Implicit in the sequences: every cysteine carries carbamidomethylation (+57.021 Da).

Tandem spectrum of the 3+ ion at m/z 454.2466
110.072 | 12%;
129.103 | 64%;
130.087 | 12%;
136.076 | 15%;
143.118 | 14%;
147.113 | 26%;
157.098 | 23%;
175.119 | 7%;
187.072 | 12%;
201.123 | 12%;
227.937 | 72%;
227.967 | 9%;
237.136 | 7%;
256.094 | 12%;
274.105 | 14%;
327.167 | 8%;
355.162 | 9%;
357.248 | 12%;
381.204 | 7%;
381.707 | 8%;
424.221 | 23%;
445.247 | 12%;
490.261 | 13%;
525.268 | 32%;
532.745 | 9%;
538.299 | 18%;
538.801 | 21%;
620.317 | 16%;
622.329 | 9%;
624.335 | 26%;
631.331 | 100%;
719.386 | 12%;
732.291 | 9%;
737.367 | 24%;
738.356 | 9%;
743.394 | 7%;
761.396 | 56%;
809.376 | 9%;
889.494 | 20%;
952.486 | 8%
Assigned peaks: 147.113 is y1, 424.221 is y4, 525.268 is y5, 624.335 is y6, 761.396 is y7, 381.204 is y7++, 889.494 is y8, 445.247 is y8++, 538.299 is y10++, 631.331 is y12++, 157.098 is b2, 130.087 is y1-NH3, 743.394 is y7-H2O, 622.329 is y12-H2O++, 355.162 is b4-H2O, 719.386 is b7-H2O, 129.103 is a2, 187.072 is internal GE, 201.123 is internal VT, 237.136 is internal HV, 256.094 is internal GES-H2O, 274.105 is internal GES, 110.072 is imm H, 136.076 is imm Y, 538.801 is y10++ 13C
Rank 1: VGESVKHVTGGYK - 99%
Mass error: +2.4 ppm; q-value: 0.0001; Measured neutral mass: 1359.718 Da; Stretches of unproven order: S4-V5, G10-Y12

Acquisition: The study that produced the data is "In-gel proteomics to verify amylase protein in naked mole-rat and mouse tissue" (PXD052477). Species in the dataset: Mus musculus and Heterocephalus glaber. Peptides were generated by digestion with trypsin. The spectra come from Orbitrap Exploris 480, and fragmentation was by HCD.